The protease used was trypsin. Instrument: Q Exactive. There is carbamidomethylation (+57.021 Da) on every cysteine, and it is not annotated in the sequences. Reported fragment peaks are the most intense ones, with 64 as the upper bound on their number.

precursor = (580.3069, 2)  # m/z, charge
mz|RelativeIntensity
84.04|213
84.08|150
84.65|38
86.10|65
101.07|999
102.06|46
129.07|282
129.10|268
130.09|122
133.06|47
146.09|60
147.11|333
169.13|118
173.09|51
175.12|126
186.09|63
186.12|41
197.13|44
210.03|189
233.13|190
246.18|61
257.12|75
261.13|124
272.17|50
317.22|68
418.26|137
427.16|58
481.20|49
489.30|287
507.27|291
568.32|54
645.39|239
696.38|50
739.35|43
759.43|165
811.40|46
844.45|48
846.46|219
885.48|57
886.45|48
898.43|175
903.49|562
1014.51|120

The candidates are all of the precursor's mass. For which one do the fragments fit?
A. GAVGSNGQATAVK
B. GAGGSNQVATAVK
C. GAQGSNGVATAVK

(C)

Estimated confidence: 99%
Fragment annotation: 147.11 (y1); 246.18 (y2); 317.22 (y3); 418.26 (y4); 489.30 (y5); 645.39 (y7); 759.43 (y8); 846.46 (y9); 903.49 (y10); 129.07 (b2); 257.12 (b3); 129.10 (y1-H2O); 130.09 (y1-NH3); 885.48 (y10-H2O); 886.45 (y10-NH3); 507.27 (y11-H2O^2); 101.07 (a2); 173.09 (internal AT); 186.09 (internal QG); 84.04 (imm(Q-NH3)); 84.08 (imm(K-NH3))